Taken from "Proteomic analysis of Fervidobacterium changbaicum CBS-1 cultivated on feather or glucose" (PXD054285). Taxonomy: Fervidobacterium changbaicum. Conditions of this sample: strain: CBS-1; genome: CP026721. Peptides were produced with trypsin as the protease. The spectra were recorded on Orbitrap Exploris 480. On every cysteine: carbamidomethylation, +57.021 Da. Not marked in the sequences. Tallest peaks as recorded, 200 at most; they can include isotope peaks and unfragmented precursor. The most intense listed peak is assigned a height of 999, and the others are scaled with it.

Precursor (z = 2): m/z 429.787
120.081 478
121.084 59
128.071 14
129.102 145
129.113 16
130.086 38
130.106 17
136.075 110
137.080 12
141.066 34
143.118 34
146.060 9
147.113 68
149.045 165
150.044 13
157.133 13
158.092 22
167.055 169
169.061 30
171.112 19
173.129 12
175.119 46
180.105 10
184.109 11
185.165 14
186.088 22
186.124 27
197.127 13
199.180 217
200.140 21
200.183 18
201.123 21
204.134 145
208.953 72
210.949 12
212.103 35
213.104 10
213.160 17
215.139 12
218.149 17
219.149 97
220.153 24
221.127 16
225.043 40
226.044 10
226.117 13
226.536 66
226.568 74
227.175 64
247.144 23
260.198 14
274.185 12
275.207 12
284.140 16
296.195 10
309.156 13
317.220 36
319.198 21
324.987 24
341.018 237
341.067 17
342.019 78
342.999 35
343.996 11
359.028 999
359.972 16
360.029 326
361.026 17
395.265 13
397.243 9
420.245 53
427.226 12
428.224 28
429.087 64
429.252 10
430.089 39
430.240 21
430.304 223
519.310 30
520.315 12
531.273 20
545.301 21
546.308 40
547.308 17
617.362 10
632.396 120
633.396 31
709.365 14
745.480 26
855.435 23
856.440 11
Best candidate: IIIVTTAK
Match confidence: 98%
Also possible: none close
Formula: C40H75N9O11; Share of listed intensity explained: 17%; Bond coverage: 7 of 7; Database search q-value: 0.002; Protein's organism: Fervidobacterium changbaicum; Measured neutral mass: 857.559 Da
Assignments:
ion	m/z
a2	199.180
y1-H2O	129.102
y6	632.396
y1	147.113
b2	227.175
y4	420.245
y1-NH3	130.086
y6 M+1	633.396
y5	519.310
y7	745.480
y2-NH3	201.123
y3	319.198
y2-H2O	200.140
a2 M+1	200.183
y2	218.149
y1-H2O M+1	130.106
y5 M+1	520.315